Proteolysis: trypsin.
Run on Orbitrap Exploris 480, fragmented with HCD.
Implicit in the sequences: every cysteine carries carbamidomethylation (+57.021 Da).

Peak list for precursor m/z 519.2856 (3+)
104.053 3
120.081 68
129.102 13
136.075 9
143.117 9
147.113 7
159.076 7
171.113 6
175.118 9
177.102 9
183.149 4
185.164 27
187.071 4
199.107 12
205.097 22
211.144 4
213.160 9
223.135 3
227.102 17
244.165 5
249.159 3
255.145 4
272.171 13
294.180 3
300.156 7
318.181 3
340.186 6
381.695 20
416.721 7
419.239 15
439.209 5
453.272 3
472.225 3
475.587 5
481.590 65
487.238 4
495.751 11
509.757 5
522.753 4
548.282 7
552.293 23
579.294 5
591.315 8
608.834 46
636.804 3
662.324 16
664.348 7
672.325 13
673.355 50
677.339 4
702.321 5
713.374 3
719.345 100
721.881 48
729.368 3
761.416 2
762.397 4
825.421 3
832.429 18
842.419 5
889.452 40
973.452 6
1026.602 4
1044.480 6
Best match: IPEILLDTTDRNR
Est. probability: 99%
Runners-up: -
Molecular formula: C66H114N20O23
Monoisotopic mass: 1554.8366 Da
Share of listed intensity explained: 36%
Backbone bonds with an ion: 9 of 12
Precursor neutral mass: 1554.835 Da
Assigned peaks: y1+ (175.118); a2+ (183.149); b2+ (211.144); y3++ (223.135); b3+ (340.186); y6++ (381.695); y7++ (439.209); b4+ (453.272); y12+++ (481.590); y8-NH3++ (487.238); y8++ (495.751); y9++ (552.293); y10++ (608.834); y11-H2O++ (664.348); y11++ (673.355); y12-NH3++ (713.374); y12++ (721.881)
Looks chimeric with: FGIGNEFPR, 2+, precursor 518.76. Ions: b2+ (205.097); y2+ (272.171); b3+ (318.181); y3+ (419.239); y4+ (548.282); y5+ (662.324); y6+ (719.345); y7+ (832.429); y8+ (889.452)